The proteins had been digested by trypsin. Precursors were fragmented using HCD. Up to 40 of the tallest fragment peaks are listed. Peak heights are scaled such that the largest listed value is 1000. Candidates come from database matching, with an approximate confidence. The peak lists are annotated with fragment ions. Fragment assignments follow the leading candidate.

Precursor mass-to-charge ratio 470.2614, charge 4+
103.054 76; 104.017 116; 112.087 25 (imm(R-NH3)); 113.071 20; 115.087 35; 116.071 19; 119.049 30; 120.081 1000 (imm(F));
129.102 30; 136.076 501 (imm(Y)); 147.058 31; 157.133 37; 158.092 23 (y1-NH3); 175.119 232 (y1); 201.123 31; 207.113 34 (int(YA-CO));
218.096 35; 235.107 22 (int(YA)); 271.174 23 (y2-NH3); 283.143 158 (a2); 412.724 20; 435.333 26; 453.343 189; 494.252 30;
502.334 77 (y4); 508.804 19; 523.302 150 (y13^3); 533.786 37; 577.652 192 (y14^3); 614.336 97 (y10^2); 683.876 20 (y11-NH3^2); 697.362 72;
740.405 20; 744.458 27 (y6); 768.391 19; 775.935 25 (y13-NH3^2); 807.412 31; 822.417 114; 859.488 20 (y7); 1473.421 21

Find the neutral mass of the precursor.
1877.016 Da; that is (m/z − 1.00728) times 4.

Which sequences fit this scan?
FYALRPDRDIELTLR [99%]

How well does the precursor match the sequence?
The theoretical value, m/z 470.2613, yields a relative error of +0.3 ppm.

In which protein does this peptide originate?
NmrA-like family domain-containing protein 1 (NMRAL1, Q9HBL8), residues 263 to 277.

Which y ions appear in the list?
y1, y4, y6, y7, y10, y13 and y14.